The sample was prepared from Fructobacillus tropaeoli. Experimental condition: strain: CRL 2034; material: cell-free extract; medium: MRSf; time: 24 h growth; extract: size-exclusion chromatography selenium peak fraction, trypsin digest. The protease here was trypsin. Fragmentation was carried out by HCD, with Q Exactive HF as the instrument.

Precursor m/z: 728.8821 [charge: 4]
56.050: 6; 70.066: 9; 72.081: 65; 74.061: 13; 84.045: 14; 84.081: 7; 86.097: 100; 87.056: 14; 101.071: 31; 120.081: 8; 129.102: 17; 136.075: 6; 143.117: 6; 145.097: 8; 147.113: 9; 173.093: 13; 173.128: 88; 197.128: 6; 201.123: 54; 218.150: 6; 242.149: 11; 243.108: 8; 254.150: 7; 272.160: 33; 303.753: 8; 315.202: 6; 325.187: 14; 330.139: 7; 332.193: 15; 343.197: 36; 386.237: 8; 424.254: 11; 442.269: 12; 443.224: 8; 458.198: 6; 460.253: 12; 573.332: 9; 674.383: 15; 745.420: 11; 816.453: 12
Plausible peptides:
- TVAAVTADQNNGLTAISNQQVAATLQNAK | probable
Mods: none; Elemental formula: C121H206N38O45; Calculated mass: 2911.4999 Da; Bonds covered: 12 of 28; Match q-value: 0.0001; Species: Fructobacillus tropaeoli; Measured neutral mass: 2911.499 Da; Order taken from the database: T1-V2, T6-V21
Fragment annotation:
56.050: 6 <none>; 70.066: 9 <none>; 72.081: 65 <immonium V>; 74.061: 13 <y1++>; 84.045: 14 <immonium Q-NH3>; 84.081: 7 <immonium K-NH3>; 86.097: 100 <immonium L/I>; 87.056: 14 <immonium N>; 101.071: 31 <immonium Q>; 120.081: 8 <none>; 129.102: 17 <y1-H2O>; 136.075: 6 <none>; 143.117: 6 <none>; 145.097: 8 <internal-TA-CO>; 147.113: 9 <y1>; 173.093: 13 <internal-TA>; 173.128: 88 <a2>; 197.128: 6 <none>; 201.123: 54 <b2>; 218.150: 6 <y2>; 242.149: 11 <internal-LQ>; 243.108: 8 <internal-QN>; 254.150: 7 <b3-H2O>; 272.160: 33 <b3>; 303.753: 8 <none>; 315.202: 6 <a4>; 325.187: 14 <b4-H2O>; 330.139: 7 <internal-SNQ>; 332.193: 15 <y3>; 343.197: 36 <b4>; 386.237: 8 <none>; 424.254: 11 <b5-H2O>; 442.269: 12 <b5>; 443.224: 8 <y4-NH3>; 458.198: 6 <internal-SNQQ>; 460.253: 12 <y4>; 573.332: 9 <y5>; 674.383: 15 <y6>; 745.420: 11 <y7>; 816.453: 12 <y8>